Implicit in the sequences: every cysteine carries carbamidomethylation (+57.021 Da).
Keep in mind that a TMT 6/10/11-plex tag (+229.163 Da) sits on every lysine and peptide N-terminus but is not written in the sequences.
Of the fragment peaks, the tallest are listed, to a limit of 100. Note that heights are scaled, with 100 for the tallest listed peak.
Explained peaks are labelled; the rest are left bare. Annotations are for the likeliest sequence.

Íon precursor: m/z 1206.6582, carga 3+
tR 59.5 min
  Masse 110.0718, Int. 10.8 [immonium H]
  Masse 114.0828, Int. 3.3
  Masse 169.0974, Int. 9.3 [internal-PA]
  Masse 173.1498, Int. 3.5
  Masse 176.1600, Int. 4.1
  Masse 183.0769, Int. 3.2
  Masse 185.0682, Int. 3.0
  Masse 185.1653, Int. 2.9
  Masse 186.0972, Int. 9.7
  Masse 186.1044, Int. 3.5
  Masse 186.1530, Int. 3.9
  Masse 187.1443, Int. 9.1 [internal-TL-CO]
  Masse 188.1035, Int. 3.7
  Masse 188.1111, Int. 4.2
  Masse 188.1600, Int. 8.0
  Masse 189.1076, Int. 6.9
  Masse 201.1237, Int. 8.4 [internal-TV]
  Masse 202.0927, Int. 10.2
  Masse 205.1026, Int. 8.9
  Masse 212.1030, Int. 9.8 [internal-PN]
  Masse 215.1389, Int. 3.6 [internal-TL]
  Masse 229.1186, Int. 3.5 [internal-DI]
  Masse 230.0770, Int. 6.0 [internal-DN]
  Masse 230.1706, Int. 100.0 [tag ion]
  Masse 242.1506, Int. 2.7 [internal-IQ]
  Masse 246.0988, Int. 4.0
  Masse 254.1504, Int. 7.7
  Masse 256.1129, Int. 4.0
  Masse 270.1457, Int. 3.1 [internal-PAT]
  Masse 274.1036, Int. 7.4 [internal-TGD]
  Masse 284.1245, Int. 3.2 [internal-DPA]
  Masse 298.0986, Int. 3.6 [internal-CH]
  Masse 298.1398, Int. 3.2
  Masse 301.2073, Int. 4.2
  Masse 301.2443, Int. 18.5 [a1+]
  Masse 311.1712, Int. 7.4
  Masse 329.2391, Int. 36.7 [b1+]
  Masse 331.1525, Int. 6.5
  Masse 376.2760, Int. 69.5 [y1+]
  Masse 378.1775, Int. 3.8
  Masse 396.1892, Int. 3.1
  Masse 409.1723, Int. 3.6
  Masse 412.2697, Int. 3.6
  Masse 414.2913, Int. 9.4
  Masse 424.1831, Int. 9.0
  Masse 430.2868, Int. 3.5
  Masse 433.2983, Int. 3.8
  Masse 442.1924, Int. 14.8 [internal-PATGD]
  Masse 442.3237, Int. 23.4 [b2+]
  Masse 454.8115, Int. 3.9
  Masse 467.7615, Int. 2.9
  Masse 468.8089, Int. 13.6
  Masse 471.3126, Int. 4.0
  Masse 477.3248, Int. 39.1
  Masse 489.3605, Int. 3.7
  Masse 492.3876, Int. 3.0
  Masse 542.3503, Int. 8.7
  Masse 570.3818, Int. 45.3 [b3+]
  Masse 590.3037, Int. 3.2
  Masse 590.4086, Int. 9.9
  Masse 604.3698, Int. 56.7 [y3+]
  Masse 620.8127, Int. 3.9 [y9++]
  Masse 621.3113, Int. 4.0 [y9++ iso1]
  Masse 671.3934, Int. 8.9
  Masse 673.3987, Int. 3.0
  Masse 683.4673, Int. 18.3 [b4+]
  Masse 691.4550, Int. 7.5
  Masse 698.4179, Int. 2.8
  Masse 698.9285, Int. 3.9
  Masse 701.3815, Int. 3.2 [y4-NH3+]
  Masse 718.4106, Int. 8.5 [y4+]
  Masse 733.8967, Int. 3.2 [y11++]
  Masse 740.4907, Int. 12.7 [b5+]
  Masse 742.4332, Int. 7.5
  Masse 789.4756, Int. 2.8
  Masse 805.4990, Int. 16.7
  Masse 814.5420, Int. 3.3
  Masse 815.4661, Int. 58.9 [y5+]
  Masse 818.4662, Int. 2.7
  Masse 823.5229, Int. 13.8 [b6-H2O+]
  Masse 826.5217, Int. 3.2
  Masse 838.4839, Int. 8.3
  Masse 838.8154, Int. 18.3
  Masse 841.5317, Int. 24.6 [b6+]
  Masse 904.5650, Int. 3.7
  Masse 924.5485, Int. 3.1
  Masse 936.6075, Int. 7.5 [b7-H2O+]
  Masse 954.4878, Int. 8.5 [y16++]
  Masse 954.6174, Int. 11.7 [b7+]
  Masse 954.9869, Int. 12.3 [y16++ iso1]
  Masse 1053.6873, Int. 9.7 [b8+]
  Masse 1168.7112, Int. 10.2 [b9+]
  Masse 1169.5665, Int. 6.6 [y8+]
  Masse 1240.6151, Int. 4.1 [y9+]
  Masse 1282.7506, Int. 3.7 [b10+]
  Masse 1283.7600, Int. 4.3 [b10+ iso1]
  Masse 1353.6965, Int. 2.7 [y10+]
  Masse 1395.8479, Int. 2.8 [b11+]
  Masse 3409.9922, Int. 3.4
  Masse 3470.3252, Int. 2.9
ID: VIQLGTLVDNLTVDPATGDILAGCHPNPMK 0.99
Modified residues: only the fixed ones
Formula: C153[13C]8H267N39[15N]2O48S2
Theoretical neutral mass: 3616.9363 Da
Mass error: +4.6 ppm
Explained intensity: 66%
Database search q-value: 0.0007
Protein match: Serum paraoxonase/lactonase 3 (Pon3, Q62087)
Location: 260-289
Precursor neutral mass: 3616.953 Da
Residues the ladder does not order: T12-D14, P15-D19, G23-H25, P28-M29

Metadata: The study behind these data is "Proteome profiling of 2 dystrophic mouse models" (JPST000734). Species: Mus musculus. Recorded for this sample: strain: C57BL/6 background; material: tibialis anterior muscle; health: mixed: healthy and Duchenne muscular dystrophy models; time: 16 weeks of age; multiplexed genotypes: wild type, mdx, mdx52 (3 mice each); fraction: IEF fraction 40. Digest: trypsin. The instrument was Q Exactive, and the fragmentation method was HCD.